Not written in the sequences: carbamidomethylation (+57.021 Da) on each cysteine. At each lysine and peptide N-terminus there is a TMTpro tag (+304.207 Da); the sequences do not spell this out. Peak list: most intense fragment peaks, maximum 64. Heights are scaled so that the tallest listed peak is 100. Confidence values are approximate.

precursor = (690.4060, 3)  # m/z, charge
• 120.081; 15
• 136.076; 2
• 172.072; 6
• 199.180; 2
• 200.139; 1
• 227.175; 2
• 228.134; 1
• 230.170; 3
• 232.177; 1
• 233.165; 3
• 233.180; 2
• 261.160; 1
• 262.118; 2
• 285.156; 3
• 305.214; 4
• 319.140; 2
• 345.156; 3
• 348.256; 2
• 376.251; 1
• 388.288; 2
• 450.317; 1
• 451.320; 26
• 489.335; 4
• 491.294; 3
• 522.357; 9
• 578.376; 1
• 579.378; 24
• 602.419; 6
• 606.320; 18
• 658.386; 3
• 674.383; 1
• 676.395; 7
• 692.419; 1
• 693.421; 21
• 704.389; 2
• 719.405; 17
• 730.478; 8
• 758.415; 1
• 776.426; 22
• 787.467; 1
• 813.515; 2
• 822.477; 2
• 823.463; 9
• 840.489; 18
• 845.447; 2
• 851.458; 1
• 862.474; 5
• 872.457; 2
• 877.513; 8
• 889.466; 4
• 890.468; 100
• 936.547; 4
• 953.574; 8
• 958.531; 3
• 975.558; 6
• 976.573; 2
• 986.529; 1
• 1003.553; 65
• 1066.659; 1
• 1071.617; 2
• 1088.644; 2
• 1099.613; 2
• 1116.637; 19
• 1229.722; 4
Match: WDLGNLLLFNGAK - near certain, 99%
Modifications: only the fixed ones
Elemental formula: C85[13C]14H155N19[15N]4O24
Theoretical neutral mass: 2068.1966 Da
Share of listed intensity explained: 86%
Cleavages seen: 12 of 12
Measured neutral mass: 2068.196 Da
Residues whose order the peaks leave open: none
Interpreted peaks:
| m/z | ion |
|---|---|
| 451.320 | y1 |
| 522.357 | y2 |
| 579.378 | y3 |
| 693.421 | y4 |
| 840.489 | y5 |
| 953.574 | y6 |
| 1066.659 | y7 |
| 491.294 | b1 |
| 606.320 | b2 |
| 719.405 | b3 |
| 776.426 | b4 |
| 890.468 | b5 |
| 1003.553 | b6 |
| 1116.637 | b7 |
| 1229.722 | b8 |
| 676.395 | y4-NH3 |
| 823.463 | y5-NH3 |
| 936.547 | y6-NH3 |
| 758.415 | b4-H2O |
| 872.457 | b5-H2O |
| 986.529 | b6-NH3 |
| 1099.613 | b7-NH3 |
| 862.474 | a5 |
| 975.558 | a6 |
| 1088.644 | a7 |
| 172.072 | int(GN) |
| 199.180 | int(LL-CO) |
| 200.139 | int(NL-CO) |
| 227.175 | int(LL) |
| 228.134 | int(NL) |
| 233.165 | int(LF-CO) |
| 261.160 | int(LF) |
| 262.118 | int(FN) |
| 285.156 | int(LGN) |
| 319.140 | int(FNG) |
| 120.081 | imm. F |
| 305.214 | whole tag |

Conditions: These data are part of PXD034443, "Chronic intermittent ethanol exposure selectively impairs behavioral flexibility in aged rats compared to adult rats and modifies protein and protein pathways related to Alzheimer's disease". The specimen is from Rattus norvegicus. Recorded for this sample: material: hippocampus; time: aged (70 weeks old at start); tmt mix: ethanol gavage and water gavage rats; fraction: 24. Protease for the digest: trypsin. Instrument for these spectra: Q Exactive HF.